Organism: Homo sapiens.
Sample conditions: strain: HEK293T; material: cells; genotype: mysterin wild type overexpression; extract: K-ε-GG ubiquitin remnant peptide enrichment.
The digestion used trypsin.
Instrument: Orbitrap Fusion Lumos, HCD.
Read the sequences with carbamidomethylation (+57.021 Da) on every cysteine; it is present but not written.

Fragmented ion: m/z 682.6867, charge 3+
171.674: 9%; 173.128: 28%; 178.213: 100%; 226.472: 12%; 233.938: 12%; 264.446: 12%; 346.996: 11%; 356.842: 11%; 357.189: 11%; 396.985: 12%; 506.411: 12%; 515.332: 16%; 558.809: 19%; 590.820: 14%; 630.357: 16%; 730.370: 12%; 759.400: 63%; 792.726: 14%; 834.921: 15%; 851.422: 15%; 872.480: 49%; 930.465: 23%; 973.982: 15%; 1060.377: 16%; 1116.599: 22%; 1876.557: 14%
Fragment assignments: a2 173.13, internal-NK(gg) 357.19, y4 515.33, y9++ 558.81, y5 630.36, y6 759.40, y7 872.48, b7 930.47, y9 1116.60
Peptide call: SLNK(gg)QMNPFIEDILNR (strong)
Theoretical neutral mass: 2045.0364 Da
Share of listed intensity explained: 45%
Cleavages seen: 5 of 15
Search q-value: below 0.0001
Source protein: Exportin-T (XPOT, O43592)
Location: 554-569
Protein's organism: Homo sapiens
Observed mass: 2045.038 Da